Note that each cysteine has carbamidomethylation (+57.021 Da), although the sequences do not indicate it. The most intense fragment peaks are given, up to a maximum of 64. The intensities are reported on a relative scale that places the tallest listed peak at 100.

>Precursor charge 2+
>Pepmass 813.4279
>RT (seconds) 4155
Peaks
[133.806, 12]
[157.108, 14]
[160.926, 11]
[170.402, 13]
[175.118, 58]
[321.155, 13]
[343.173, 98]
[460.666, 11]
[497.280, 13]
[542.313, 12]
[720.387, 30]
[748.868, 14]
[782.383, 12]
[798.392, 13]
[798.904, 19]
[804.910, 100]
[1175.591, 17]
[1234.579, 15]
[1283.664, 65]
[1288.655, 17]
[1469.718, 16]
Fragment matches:
precursor-NH3++ 804.910
b3 343.173
y12 1283.664
y1 175.118
b12 1175.591
b13 1288.655
y14 1469.718
y1-H2O 157.108
y2-NH3 321.155
Sequences that fit:
- RADGQFVSGGSILYR: 0.90
Chemical formula: C71H112N22O22
Precursor mass error: +5.6 ppm
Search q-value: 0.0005
From protein: Large ribosomal subunit protein bL27 (rpmA, A0ABM5LZX3)
Measured neutral mass: 1624.841 Da
Residues whose order the peaks leave open: A2-D3, G4-I12

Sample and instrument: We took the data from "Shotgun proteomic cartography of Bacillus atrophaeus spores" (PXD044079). The origin of the sample is Bacillus atrophaeus ATCC 9372. Experimental condition: strain: ATCC 9372; material: spores; extract: SDS-PAGE single band, trypsin digest. The digestion used trypsin. What were the spectra measured on? Q Exactive HF.